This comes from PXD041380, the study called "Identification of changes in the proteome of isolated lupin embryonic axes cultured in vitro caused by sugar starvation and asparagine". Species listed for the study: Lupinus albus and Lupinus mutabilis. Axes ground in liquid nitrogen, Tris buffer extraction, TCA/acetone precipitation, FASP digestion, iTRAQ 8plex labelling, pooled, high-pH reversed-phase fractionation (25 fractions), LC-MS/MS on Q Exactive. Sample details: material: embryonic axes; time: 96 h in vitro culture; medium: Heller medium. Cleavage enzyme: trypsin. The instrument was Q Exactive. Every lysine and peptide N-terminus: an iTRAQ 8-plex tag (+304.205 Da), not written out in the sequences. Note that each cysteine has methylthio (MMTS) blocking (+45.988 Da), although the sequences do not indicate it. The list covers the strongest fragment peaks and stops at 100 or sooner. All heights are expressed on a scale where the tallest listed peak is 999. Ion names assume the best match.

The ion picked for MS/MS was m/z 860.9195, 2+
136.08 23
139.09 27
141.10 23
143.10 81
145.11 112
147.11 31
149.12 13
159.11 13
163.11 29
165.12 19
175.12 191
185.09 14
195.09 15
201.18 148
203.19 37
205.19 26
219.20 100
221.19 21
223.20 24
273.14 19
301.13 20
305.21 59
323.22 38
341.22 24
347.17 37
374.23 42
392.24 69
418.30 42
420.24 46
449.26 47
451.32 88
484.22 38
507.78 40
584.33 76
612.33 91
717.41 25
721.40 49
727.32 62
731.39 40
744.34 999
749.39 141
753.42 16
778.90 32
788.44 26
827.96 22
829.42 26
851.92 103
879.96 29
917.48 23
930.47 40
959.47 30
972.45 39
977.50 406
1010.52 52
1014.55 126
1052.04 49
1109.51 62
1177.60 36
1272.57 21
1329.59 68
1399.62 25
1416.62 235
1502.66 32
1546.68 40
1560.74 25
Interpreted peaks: y1 (175.12), y3 (347.17), y4 (484.22), y6 (744.34), y8 (972.45), y9 (1109.51), y10 (1272.57), y11 (1329.59), b1 (392.24), b2 (449.26), b3 (612.33), b4 (749.39), b6 (977.50), y6-NH3 (727.32), b4-H2O (731.39), b6-H2O (959.47), a3 (584.33), a4 (721.40), prec-H2O^2 (851.92), int. YH-CO (273.14), int. YH (301.13), immonium Y (136.08), tag ion (305.21)
Putative peptide: SGYHIDPYHGDR (99%)
Modified residues: only the fixed ones; Mass error: -1.6 ppm; Intensity explained: 58%; Neutral mass: 1719.824 Da; Stretches of unproven order: I5-D6, P7-Y8, G10-D11